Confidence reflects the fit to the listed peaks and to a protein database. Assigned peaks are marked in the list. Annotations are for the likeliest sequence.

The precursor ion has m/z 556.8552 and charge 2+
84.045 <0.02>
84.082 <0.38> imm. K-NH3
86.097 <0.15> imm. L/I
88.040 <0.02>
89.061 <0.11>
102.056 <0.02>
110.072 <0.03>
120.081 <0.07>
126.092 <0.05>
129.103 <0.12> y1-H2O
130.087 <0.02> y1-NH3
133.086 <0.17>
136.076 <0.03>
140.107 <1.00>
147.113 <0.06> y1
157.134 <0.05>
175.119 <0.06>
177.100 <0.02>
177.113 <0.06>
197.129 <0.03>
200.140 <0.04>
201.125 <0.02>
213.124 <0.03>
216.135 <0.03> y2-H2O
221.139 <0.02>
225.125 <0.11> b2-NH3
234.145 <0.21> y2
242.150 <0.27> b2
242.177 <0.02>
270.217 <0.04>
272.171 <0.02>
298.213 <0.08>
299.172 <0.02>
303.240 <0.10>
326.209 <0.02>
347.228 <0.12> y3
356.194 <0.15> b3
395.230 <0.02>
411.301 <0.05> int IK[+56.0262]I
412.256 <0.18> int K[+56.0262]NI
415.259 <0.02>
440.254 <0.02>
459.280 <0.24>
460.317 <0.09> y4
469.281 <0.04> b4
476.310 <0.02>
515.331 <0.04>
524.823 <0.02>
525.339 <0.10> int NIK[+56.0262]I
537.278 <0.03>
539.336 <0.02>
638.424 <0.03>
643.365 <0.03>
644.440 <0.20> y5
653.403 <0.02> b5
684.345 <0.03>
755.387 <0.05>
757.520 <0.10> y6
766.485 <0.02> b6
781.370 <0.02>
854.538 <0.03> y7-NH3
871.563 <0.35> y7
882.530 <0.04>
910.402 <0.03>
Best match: GK[+56.0262]NIK[+56.0262]IISK, 90%
Mods: propionylation on K2 and propionylation on K5
Chemical formula: C51H93N13O14
Calculated mass: 1111.6965 Da
Explained intensity: 50%
Bond coverage: 7 of 8
Species: Homo sapiens
Precursor neutral mass: 1111.696 Da
Order not shown by the fragments: G1-K2

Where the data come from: The sample was taken from Homo sapiens. Experimental condition: strain: U2OS; material: cells (histone gel bands from total extract). Proteins were proteolysed with trypsin. Acquisition: HCD on Q Exactive HF.